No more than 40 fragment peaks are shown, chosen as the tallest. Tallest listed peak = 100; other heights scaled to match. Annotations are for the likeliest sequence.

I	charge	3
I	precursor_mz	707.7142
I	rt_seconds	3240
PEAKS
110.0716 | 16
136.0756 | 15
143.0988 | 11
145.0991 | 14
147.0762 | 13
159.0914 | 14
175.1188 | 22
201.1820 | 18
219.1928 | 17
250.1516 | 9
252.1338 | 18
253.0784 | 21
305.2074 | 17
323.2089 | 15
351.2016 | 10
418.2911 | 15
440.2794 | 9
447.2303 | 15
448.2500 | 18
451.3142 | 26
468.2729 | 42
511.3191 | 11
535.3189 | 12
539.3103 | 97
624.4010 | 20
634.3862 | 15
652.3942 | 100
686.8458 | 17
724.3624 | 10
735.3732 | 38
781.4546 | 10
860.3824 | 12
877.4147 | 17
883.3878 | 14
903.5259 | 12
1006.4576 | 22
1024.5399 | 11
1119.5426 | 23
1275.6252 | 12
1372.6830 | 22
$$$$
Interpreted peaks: y1 at 175.1188 | y4 at 448.2500 | y6 at 724.3624 | y7 at 877.4147 | y8 at 1006.4576 | y9 at 1119.5426 | y11 at 1275.6252 | y12 at 1372.6830 | y12 2+ at 686.8458 | y13 2+ at 735.3732 | b1 at 468.2729 | b2 at 539.3103 | b3 at 652.3942 | b6 at 903.5259 | y7-NH3 at 860.3824 | b3-H2O at 634.3862 | a1 at 440.2794 | a2 at 511.3191 | a3 at 624.4010 | internal-PPG at 252.1338 | internal-PPGV at 351.2016 | immonium H at 110.0716 | immonium Y at 136.0756
Rank 1: [iTRAQ8plex]-YALPPGVLEH[Oxidation]FETATR (confidence 0.90)
Modifications: an iTRAQ 8-plex tag on the N-terminus and oxidation on H10 | Chemical formula: C90[13C]7H149N24[15N]O28 | Calculated mass: 2120.1209 Da | Precursor neutral mass: 2120.121 Da | Order taken from the database: F11-E12, T13-T15

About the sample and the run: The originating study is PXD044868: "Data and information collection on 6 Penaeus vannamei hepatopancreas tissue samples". Species sampled: Penaeus vannamei. Recorded for this sample: material: hepatopancreas; treatment: white spot syndrome virus infection; time: 12 h post infection. The peptides result from digestion with trypsin. Recorded on Q Exactive HF.